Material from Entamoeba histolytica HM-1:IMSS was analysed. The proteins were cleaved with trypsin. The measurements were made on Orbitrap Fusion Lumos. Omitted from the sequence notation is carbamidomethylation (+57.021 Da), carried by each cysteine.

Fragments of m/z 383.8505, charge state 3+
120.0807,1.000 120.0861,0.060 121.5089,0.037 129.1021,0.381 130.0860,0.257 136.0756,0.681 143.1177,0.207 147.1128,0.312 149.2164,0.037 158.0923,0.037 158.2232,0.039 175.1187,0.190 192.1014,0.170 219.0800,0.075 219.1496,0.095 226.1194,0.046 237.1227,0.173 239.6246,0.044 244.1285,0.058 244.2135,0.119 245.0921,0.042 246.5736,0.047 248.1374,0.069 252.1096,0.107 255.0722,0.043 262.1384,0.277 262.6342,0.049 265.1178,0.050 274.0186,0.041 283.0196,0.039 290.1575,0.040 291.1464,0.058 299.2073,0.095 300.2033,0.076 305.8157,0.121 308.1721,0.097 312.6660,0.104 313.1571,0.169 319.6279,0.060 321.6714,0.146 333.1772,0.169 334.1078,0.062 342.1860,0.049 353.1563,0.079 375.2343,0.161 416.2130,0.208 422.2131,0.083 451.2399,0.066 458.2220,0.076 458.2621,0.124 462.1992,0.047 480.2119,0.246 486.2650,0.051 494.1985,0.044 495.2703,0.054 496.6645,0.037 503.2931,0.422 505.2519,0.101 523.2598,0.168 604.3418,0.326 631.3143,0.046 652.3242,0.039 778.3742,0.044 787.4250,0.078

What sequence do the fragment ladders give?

Precursor record: m/z 383.8505 | charge 3+ | neutral mass 1148.530 Da.

y series, C-terminal residue first, counted from water plus a proton (19.018):
y1 147.1128: +128.0950 = K
y2 262.1384: +115.0256 = D
y3 333.1772: +71.0388 = A
y4 480.2119: +147.0347 = M(+15.99)
Remaining mass between the last y ion and MH+: 669.33 = unidentified residues

b ladder as read from the N-terminus, with a proton (1.007) as the base:
b(n) 308.1721: +307.1648 = unidentified residues
b(n) 422.2131: +114.0410 = N
b(n) 523.2598: +101.0467 = T

From b 523.2598, y 480.2119 and the neutral mass: 147.07 = F

The steps fix <307.1648>NTFM(ox)ADK, where a mass stands for residues that they leave open.

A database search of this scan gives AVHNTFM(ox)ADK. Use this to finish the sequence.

AVH accounts for the 307.1648 gap (calc. 307.164).
The whole peptide comes to 1148.528 Da, against 1148.530 measured.

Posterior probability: 99%
Assignments:
120.0807: immonium F
129.1021: y1-H2O+
130.0860: y1-NH3+
143.1177: a2+
147.1128: y1+
244.1285: y2-H2O+
262.1384: y2+
290.1575: b3-H2O+
308.1721: b3+
333.1772: y3+
334.1078: int(M(ox)AD)
353.1563: int(HNT)
416.2130: y4-CH4SO+
422.2131: b4+
462.1992: y4-H2O+
480.2119: y4+
495.2703: a5+
505.2519: b5-H2O+
523.2598: b5+
652.3242: b6-H2O+
778.3742: y7-CH4SO+